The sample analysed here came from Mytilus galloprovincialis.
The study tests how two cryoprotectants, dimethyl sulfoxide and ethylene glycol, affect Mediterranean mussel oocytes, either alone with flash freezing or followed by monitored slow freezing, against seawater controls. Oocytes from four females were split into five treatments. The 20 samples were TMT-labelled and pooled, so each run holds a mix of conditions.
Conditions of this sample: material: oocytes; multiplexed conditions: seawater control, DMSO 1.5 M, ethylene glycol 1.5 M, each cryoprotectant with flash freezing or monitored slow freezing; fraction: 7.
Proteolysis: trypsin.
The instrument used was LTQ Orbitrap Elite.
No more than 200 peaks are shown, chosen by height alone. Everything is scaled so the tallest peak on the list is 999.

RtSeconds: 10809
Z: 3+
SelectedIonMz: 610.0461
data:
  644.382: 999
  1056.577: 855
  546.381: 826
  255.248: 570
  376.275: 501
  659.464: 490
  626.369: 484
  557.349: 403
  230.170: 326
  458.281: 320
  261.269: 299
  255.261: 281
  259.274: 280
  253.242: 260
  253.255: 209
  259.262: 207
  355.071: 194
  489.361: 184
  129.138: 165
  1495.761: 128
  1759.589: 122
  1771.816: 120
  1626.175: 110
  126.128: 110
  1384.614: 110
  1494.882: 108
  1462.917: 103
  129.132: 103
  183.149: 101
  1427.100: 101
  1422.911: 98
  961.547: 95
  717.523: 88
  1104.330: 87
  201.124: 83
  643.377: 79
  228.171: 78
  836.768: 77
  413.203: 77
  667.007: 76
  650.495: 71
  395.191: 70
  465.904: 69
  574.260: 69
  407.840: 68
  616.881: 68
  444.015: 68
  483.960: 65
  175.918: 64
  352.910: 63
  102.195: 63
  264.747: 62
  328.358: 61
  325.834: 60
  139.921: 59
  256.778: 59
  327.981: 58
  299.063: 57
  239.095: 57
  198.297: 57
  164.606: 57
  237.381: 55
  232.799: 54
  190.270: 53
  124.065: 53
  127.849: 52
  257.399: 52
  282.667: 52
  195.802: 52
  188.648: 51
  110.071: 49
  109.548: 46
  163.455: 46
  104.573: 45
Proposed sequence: (+229.16)-LDVSPISDIIGIK(+229.16) - high
Mods: a TMT 6/10/11-plex tag on the N-terminus and a TMT 6/10/11-plex tag on K13 | Formula: C78[13C]8H148N16[15N]2O24 | Calculated mass: 1827.1123 Da | Precursor error: +2.3 ppm | Bonds covered: 8 of 12 | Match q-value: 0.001 | Taxon: Mytilus galloprovincialis | Order taken from the database: L1-D2, P5-D8
Ion assignments: 376.28 is y1, 489.36 is y2, 546.38 is y3, 659.46 is y4, 458.28 is b2, 557.35 is b3, 644.38 is b4, 1056.58 is b8, 626.37 is b4-H2O, 201.12 is internal IS, 413.20 is internal PISD, 230.17 is whole tag, 126.13 is reporter, 129.13 is reporter, 129.14 is reporter